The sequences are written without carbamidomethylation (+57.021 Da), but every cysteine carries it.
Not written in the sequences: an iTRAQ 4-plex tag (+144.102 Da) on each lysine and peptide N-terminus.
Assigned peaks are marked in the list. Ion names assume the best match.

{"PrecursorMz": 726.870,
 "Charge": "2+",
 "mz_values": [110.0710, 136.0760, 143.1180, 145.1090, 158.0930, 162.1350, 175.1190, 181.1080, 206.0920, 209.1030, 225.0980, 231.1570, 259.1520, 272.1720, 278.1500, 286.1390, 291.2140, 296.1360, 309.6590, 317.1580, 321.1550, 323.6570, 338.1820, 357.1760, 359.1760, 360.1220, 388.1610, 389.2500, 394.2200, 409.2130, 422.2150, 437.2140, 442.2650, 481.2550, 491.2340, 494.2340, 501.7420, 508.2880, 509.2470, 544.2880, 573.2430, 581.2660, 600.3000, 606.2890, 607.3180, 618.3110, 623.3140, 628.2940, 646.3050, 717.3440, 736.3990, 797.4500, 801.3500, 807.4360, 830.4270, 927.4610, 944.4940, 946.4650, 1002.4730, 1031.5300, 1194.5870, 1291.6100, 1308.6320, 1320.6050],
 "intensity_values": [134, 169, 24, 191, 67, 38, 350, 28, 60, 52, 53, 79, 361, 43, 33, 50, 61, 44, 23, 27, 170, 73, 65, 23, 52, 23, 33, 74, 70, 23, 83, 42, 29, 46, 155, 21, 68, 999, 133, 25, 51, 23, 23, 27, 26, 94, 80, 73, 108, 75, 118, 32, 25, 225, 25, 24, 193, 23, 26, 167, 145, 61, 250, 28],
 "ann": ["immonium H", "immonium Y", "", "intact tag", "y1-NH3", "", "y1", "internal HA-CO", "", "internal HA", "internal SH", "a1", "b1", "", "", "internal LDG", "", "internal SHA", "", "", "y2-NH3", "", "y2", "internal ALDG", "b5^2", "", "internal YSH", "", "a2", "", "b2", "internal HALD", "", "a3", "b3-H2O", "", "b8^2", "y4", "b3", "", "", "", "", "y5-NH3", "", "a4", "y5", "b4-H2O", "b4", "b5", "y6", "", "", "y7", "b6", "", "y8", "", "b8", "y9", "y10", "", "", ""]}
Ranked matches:
1) NYSHALDGLYR (99%)
Modifications: only the fixed ones
Explained intensity: 81%
Cleavages seen: 10 of 10
Protein: Mitochondrial dicarboxylate carrier (Slc25a10, Q9QZD8)
Taxon: Mus musculus
Measured neutral mass: 1451.725 Da

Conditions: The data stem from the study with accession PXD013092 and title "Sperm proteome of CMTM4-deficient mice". This one is from Mus musculus. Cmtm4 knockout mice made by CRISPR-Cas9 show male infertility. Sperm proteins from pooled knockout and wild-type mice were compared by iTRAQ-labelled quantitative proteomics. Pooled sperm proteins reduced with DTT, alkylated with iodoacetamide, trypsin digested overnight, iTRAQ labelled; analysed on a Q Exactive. The sample: material: sperm; itraq mix: Cmtm4 knockout and wild type. The sample was digested using trypsin. Acquisition instrument: Q Exactive.